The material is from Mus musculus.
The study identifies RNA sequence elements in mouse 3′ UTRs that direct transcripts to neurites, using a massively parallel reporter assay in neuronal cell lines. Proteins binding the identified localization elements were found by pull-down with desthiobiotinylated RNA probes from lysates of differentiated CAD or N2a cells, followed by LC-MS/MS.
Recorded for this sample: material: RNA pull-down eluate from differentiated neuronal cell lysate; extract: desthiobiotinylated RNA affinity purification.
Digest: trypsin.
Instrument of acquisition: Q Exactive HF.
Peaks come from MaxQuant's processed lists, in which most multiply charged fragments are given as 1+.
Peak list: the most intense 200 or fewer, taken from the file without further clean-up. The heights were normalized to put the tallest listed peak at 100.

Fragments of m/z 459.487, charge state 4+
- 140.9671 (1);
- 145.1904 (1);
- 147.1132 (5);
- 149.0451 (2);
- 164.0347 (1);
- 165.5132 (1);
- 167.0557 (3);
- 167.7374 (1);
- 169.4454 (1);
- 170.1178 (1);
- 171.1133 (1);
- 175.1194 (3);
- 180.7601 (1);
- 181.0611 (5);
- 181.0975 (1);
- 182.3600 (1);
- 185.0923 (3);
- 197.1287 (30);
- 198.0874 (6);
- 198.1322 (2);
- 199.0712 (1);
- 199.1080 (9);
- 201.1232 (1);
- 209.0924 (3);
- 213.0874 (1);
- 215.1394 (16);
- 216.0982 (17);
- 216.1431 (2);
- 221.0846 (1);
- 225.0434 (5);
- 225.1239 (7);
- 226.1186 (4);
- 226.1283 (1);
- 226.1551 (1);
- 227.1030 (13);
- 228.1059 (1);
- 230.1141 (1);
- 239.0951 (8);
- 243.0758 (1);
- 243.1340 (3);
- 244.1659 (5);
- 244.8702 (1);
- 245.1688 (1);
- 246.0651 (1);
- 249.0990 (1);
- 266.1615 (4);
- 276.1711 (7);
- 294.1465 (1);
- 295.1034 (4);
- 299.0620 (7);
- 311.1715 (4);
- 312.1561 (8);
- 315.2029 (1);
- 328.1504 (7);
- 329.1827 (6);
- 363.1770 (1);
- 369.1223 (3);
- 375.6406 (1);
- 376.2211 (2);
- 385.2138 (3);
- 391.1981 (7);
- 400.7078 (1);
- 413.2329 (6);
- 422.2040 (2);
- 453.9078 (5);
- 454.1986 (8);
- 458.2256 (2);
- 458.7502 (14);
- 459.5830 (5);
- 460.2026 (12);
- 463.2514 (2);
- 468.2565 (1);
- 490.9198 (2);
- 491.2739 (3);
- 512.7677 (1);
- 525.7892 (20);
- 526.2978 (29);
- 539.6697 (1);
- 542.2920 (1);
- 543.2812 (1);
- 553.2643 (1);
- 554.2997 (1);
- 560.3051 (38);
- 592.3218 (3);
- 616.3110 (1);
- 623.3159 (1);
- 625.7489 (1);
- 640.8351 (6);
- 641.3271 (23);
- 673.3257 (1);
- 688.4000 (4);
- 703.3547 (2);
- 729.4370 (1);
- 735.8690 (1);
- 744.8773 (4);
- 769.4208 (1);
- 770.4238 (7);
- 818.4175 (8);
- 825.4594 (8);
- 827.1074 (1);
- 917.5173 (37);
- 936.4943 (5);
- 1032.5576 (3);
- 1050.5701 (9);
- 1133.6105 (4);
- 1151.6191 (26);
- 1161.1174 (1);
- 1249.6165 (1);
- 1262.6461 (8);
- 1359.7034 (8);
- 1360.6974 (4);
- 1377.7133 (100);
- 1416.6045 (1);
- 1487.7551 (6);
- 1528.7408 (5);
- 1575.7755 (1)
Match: EISQPETPQHKPSTQK - confident
PTMs: none
Elemental formula: C78H127N23O28
Theoretical neutral mass: 1833.9221 Da
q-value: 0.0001
Protein: DNA primase large subunit (Prim2, P33610)
Protein positions: 464-479
Protein's organism: Mus musculus
Order taken from the database: E1-I2, S3-Q4, P8-Q9, T14-Q15
Peak identities: 147.11 = y1, 171.11 = int TP-CO, 181.10 = int TP-H2O, 185.09 = int PS, 198.09 = int SQ-H2O, 199.11 = int TP, 201.12 = int IS, 209.09 = int PE-H2O, 215.14 = a2, 216.10 = int SQ, 216.14 = a2 iso1, 225.12 = b2-H2O, 226.12 = int QP, 226.13 = b2-H2O iso1, 226.16 = int KP, 227.10 = int PE, 228.11 = int PE iso1, 230.11 = int TQ, 243.13 = b2, 266.16 = int HK, 311.17 = int ISQ-H2O, 312.16 = b3-H2O, 328.15 = int PET, 329.18 = int ISQ, 363.18 = int PQH, 376.22 = y3, 413.23 = y7++, 463.25 = y4, 468.26 = y8-H2O++, 491.27 = int PQHK, 525.79 = y9++, 542.29 = y5-H2O, 543.28 = y5-NH3, 553.26 = int PETPQ, 560.31 = y5, 640.84 = y11++, 688.40 = y6, 744.88 = y13-NH3++, 825.46 = y7, 936.49 = y8-NH3, 1032.56 = y9-H2O, 1050.57 = y9, 1133.61 = y10-H2O, 1151.62 = y10, 1262.65 = y11-H2O, 1359.70 = y12-H2O, 1360.70 = y12-H2O iso1, 1377.71 = y12, 1487.76 = y13-H2O, 1575.78 = y14-NH3